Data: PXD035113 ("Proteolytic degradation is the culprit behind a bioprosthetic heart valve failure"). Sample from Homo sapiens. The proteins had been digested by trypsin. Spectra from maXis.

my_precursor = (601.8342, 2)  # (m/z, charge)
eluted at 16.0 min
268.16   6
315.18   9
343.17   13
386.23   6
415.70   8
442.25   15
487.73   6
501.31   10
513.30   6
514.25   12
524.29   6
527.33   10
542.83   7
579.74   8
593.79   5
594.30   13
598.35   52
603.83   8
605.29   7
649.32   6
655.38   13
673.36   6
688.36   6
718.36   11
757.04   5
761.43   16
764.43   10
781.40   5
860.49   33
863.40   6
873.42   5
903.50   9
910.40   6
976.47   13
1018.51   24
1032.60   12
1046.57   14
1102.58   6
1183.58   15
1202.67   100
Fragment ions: 501.31 = y4; 598.35 = y5; 761.43 = y6; 860.49 = y7; 1046.57 = y8; 343.17 = b2; 442.25 = b3; 781.40 = b6-H2O; 315.18 = a2; 1202.67 = p
Candidates, best first:
* (cam)-VWVYPPEKK, probability 85%
Modifications: carbamidomethylation on the N-terminus
Calculated mass: 1201.6495 Da
Error: +3.6 ppm
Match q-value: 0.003
From protein: Hemopexin (HPX, P02790)
Species: Homo sapiens
Residues the ladder does not order: P6-K9